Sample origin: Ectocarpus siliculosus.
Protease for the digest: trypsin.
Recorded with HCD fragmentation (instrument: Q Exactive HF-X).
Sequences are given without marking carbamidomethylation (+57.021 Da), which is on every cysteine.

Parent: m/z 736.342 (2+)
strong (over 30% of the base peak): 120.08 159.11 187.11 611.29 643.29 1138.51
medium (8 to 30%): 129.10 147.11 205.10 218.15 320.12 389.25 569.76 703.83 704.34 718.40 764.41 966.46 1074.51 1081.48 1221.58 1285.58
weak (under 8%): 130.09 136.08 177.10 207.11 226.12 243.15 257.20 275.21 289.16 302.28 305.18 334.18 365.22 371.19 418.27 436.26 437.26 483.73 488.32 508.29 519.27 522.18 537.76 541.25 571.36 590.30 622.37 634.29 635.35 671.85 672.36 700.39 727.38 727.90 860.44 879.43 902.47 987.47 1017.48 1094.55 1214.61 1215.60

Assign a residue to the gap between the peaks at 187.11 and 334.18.
It works out to 147.07, which fits phenylalanine (F) (residue mass 147.07).

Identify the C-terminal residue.
K = lysine.

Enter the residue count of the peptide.
It has 13 residues.

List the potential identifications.
1) SVFGDSDEM(+15.99)VNKK (99%)

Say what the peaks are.
mz,ion
147.11,y1 +K
275.21,y2 +K
389.25,y3 +N
488.32,y4 +V
635.35,y5 +M(+15.99)
764.41,y6 +E
879.43,y7 +D
966.46,y8 +S
483.73,y8²⁺
1081.48,y9 +D
541.25,y9²⁺
1138.51,y10 +G
569.76,y10²⁺
1285.58,y11 +F
643.29,y11²⁺
187.11,b2 +SV
334.18,b3 +F
129.10,y1-H2O
130.09,y1-NH3
257.20,y2-H2O
571.36,y5-CH4SO
700.39,y6-CH4SO
902.47,y8-CH4SO
1017.48,y9-CH4SO
1074.51,y10-CH4SO
537.76,y10-CH4SO²⁺
1221.58,y11-CH4SO
611.29,y11-CH4SO²⁺
634.29,y11-H2O²⁺
159.11,a2
704.34,parent-CH4SO²⁺
177.10,internal-FG-CO
205.10,internal-FG
243.15,internal-NK
320.12,internal-FGD
120.08,imm(F)